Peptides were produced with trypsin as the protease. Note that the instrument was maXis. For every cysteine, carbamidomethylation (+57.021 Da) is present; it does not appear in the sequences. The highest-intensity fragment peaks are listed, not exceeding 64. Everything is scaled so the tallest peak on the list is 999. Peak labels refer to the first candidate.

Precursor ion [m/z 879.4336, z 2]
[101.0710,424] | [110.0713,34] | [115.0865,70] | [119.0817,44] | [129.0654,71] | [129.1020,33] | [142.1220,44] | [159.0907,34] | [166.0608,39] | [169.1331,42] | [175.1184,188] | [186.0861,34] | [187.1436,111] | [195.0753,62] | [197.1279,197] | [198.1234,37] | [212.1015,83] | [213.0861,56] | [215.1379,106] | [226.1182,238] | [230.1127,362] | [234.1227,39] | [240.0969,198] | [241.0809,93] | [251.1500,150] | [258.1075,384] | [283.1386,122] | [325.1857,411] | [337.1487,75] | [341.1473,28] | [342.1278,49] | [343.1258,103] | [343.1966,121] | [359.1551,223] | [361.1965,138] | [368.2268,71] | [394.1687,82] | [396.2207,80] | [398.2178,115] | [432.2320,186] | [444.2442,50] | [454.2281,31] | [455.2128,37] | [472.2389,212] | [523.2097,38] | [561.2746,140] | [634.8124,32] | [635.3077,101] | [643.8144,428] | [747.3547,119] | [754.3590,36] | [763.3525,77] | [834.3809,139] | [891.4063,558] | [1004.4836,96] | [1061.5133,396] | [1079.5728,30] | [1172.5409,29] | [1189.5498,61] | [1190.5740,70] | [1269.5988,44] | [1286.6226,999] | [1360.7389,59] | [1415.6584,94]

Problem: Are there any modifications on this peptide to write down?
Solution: The answer is no.

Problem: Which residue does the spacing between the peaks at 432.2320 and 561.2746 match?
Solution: They sit 129.0426 apart, and that matches glutamate (E) (residue mass 129.0426).

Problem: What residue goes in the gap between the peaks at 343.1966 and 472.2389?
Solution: The residue matching the gap of 129.0423 is glutamate (E), residue mass 129.0426.

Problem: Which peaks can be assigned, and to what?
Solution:
ion	m/z
y1	175.1184
y2	361.1965
y3	432.2320
y4	561.2746
y5	747.3547
y6	834.3809
y7	891.4063
y8	1004.4836
y9	1061.5133
y11	1286.6226
y11^2	643.8144
y12	1415.6584
b2	215.1379
b3	343.1966
b4	472.2389
b7	754.3590
y10-NH3	1172.5409
y11-NH3	1269.5988
y11-H2O^2	634.8124
y11-NH3^2	635.3077
y13-H2O^2	763.3525
b2-H2O	197.1279
b3-H2O	325.1857
b4-H2O	454.2281
b4-NH3	455.2128
a2	187.1436
a4	444.2442
int. QG	186.0861
int. PQ-CO	198.1234
int. TQ-H2O	212.1015
int. PQ	226.1182
int. TQ	230.1127
int. QE-H2O	240.0969
int. QE	258.1075
int. PQG	283.1386
int. TQE	359.1551
int. PQGL	396.2207
immonium Q	101.0710
immonium W	159.0907

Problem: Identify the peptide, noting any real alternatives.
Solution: {"ITQEPQGLGSWEAWR": "very strong, 99%"}

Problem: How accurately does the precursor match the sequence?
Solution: The calculated m/z equals 879.4339; accordingly, the error equals -0.4 ppm.

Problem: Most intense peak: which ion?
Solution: The ion y11 gives the peak at m/z 1286.6226; it corresponds to the last 11 residues (PQGLGSWEAWR), charge 1+.

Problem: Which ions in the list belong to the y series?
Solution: y1, y2, y3, y4, y5, y6, y7, y8, y9, y11 and y12.